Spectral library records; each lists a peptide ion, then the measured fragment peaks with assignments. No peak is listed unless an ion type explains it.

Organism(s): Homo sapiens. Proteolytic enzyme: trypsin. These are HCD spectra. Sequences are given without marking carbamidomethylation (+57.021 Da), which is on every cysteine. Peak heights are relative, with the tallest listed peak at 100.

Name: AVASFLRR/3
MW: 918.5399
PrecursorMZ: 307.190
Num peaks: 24
112.088 3 Imm-R-NH3
120.082 14 Imm-F
131.082 4 int AS-CO
143.119 44 a2+
158.093 1 y1-NH3+
159.077 3 int AS
171.114 7 b2+
175.120 20 y1+
207.114 8 int SF-CO
235.109 1 int SF
287.677 3 y4-NH3++
296.191 6 y4++
314.194 4 y2-NH3+
339.707 15 y5++
366.222 5 y6-H2O++
375.226 100 y6++
424.759 18 y7++
427.278 11 y3-NH3+
444.305 1 y3+
574.349 14 y4-NH3+
591.378 1 y4+
661.383 14 y5-NH3+
678.413 1 y5+
732.414 3 y6-NH3+
Estimated probability: 0.99

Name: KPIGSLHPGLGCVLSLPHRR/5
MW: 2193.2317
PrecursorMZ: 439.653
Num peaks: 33
173.129 15 int SL-CO
175.119 17 y1+
201.124 8 int SL
226.155 4 b2+
235.118 5 int HP
268.166 6 int PIG
274.655 11 y4-NH3++
283.169 26 y4++
321.228 4 b3-H2O+
325.186 5 int PGLG
339.711 11 y5++
367.219 4 b7++
383.228 100 y6++
391.220 5 int PHR
430.766 8 y7-H2O++
431.259 8 y7-NH3++
444.259 20 b9++
451.254 5 y3-NH3+
485.218 6 int PGLGC
489.304 41 y8++
500.801 15 b10++
520.801 4 b11-NH3++
529.313 31 b11++
548.306 25 y4-NH3+
565.331 15 y4+
569.320 4 y9++
596.379 5 b6+
605.340 10 int PIGSLH
609.328 36 b12++
645.368 6 y11-H2O++
658.860 7 b13++
715.427 8 b7-H2O+
733.436 42 b7+
Estimated probability: 0.99